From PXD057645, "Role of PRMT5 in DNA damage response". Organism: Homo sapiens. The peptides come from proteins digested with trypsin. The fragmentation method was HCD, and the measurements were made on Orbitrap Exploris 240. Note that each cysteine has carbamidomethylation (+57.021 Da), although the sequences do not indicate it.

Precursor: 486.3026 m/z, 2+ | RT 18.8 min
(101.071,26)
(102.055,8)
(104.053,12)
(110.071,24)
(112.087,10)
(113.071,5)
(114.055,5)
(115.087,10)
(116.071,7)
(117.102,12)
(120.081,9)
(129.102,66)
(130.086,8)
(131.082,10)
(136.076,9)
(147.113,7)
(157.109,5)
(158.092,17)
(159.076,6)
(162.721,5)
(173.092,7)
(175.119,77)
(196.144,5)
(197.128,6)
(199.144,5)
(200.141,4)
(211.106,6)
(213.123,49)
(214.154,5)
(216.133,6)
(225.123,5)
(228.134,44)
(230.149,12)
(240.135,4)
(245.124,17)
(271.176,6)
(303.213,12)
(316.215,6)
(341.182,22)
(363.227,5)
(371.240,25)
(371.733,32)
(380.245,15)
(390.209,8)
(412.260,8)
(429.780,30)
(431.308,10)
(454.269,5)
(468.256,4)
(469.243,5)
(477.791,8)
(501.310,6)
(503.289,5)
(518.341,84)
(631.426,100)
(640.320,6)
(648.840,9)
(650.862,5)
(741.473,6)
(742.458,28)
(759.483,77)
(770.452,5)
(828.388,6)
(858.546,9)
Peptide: [+42.0106]-AVQISKKR
Est. probability: 0.99
Modifications: acetylation on the N-terminus
Theoretical neutral mass: 970.5924 Da
Precursor error: -1.8 ppm
Intensity explained: 68%
Bond coverage: 7 of 7
Taxon: Homo sapiens
Measured neutral mass: 970.591 Da
Fragment matches: 101.071 -> Imm-Q; 112.087 -> Imm-R-NH3; 114.055 -> b1; 157.109 -> y1-H2O; 158.092 -> y1-NH3; 175.119 -> y1; 200.141 -> int VQ-CO; 213.123 -> b2; 216.133 -> int SK; 228.134 -> int VQ; 303.213 -> y2; 316.215 -> y5++; 341.182 -> b3; 371.240 -> y6-H2O++; 371.733 -> y6-NH3++; 380.245 -> y6++; 429.780 -> y7++; 431.308 -> y3; 454.269 -> b4; 477.791 -> precursor-NH3++; 501.310 -> y4-NH3; 518.341 -> y4; 631.426 -> y5; 741.473 -> y6-H2O; 742.458 -> y6-NH3; 759.483 -> y6; 858.546 -> y7